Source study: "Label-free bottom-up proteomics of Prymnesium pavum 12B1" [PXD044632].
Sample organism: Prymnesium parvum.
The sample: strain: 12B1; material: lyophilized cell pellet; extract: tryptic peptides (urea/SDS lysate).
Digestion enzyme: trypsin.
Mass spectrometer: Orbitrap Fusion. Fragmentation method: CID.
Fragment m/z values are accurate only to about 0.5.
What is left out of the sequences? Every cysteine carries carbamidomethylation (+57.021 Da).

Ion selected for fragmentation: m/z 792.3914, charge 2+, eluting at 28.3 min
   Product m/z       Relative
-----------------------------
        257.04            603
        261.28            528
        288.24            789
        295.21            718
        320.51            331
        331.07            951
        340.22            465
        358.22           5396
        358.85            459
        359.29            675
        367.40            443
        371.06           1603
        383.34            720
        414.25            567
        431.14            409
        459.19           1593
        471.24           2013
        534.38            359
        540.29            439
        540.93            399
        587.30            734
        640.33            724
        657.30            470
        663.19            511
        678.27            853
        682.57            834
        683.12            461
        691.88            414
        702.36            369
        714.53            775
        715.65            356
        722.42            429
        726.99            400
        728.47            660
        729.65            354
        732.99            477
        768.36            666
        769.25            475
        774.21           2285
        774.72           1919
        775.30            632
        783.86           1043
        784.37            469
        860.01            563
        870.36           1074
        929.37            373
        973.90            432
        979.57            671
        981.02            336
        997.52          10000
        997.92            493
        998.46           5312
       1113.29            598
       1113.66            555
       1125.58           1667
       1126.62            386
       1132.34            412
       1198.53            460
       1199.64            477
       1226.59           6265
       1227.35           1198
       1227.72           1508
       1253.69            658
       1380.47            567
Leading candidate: MAQGAKPGEGGELPGGK
Certainty: almost certain, 99%
Runners-up: nothing close
PTMs: none
Elemental formula: C66H110N20O23S
Protein's organism: Prymnesium parvum
Neutral mass: 1582.768 Da
Order not shown by the fragments: A2-Q3, G4-A5, P7-E9, G11-E12, G15-K17
Peak identities: y3+ (261.28); b3+ (331.07); y4-H2O+ (340.22); y4+ (358.22); b4-NH3+ (371.06); a5+ (431.14); b5+ (459.19); y5+ (471.24); b6+ (587.30); y7-NH3+ (640.33); y7+ (657.30); y16++ (726.99); b9+ (870.36); y11-H2O+ (979.57); y11+ (997.52); y12+ (1125.58); y12+ isotope (1126.62); b13+ (1226.59); y14+ (1253.69)